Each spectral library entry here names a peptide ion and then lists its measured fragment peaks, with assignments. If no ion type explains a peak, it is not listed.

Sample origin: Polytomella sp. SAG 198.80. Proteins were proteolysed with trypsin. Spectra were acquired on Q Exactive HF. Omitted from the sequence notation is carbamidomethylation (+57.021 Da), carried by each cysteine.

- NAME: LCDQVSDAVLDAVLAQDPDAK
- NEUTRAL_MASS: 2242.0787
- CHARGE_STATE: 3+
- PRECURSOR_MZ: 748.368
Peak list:
(129.10 2) (y1-H2O), (147.11 2) (y1), (201.12 4) (y2-NH3), (218.15 7) (y2), (229.12 5) (internal LD), (284.13 3) (internal PDA), (300.16 4) (internal LDA), (315.13 2) (internal AQD), (343.16 2) (internal DQV), (373.17 2) (internal VSDA),
(404.12 3) (internal CDQ), (412.22 3) (y4-H2O), (430.23 54) (y4), (503.19 5) (internal CDQV), (517.21 8) (b4), (545.25 16) (y5), (616.27 23) (b5), (656.29 10) (y6-NH3), (673.32 34) (y6), (744.35 69) (y7),
(818.32 21) (b7), (857.44 100) (y8), (871.36 6) (b8-H2O), (889.37 67) (b8), (956.49 27) (y9), (970.43 10) (b9-H2O), (988.44 41) (b9), (1027.54 17) (y10), (1142.55 16) (y11)
Certainty: 98%

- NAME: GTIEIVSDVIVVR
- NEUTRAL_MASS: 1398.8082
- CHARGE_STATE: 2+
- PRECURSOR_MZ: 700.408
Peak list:
(175.12 3) (y1), (215.14 3) (internal TI), (243.13 4) (internal IE), (254.15 6) (b3-H2O), (272.16 2) (b3), (274.19 1) (y2), (383.19 4) (b4-H2O), (401.20 8) (b4), (415.22 2) (internal IVSD), (486.34 2) (y4),
(496.27 3) (b5-H2O), (514.28 5) (b5), (585.40 17) (y5), (595.34 1) (b6-H2O), (613.35 1) (b6), (683.41 1) (y6-NH3), (787.46 56) (y7), (886.53 100) (y8), (999.61 61) (y9), (1110.64 8) (y10-H2O),
(1128.65 49) (y10)
Certainty: 99%

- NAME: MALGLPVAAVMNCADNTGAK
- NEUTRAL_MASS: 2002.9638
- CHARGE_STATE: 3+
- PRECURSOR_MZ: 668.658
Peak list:
(169.13 5) (internal PV-CO), (197.13 6) (internal PV), (242.15 5) (internal ALG), (268.16 10) (internal GLP), (310.21 5) (internal LPV), (339.20 12) (internal PVAA), (373.19 10) (b4), (376.22 11) (y4), (381.25 8) (internal LGLP), (438.27 11) (internal PVAAV),
(458.28 7) (a5), (486.27 12) (b5), (490.26 18) (y5), (605.28 29) (y6), (676.32 36) (y7), (682.38 22) (b7), (753.42 10) (b8), (824.46 10) (b9), (836.35 43) (y8), (933.36 15) (y9-NH3),
(950.39 66) (y9), (1064.40 17) (y10-NH3), (1081.43 100) (y10), (1322.56 23) (y13)
Certainty: 99%

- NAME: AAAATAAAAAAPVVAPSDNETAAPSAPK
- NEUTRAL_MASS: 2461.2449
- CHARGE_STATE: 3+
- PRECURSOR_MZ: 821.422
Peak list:
(197.13 2) (internal PV), (214.12 3) (b3), (244.17 4) (y2), (285.16 3) (b4), (296.20 2) (internal PVV), (367.23 3) (internal APVV), (368.19 4) (b5-H2O), (386.20 3) (b5), (414.16 2) (internal PSDN), (427.23 3) (y9-H2O^2),
(439.23 7) (b6-H2O), (457.24 6) (b6), (481.27 3) (y5-H2O), (499.29 23) (y5), (510.27 8) (b7-H2O), (528.28 9) (b7), (570.33 9) (y6), (581.30 8) (b8-H2O), (599.31 9) (b8), (641.36 6) (y7),
(642.80 12) (y13^2), (652.34 8) (b9-H2O), (670.35 13) (b9), (678.33 2) (y14^2), (723.38 6) (b10-H2O), (741.39 22) (b10), (742.41 8) (y8), (794.41 13) (b11-H2O), (812.43 14) (b11), (871.44 3) (y9),
(985.49 10) (y10), (1100.52 10) (y11), (1187.55 16) (y12), (1284.60 100) (y13), (1355.64 22) (y14), (1454.72 13) (y15)
Certainty: 99%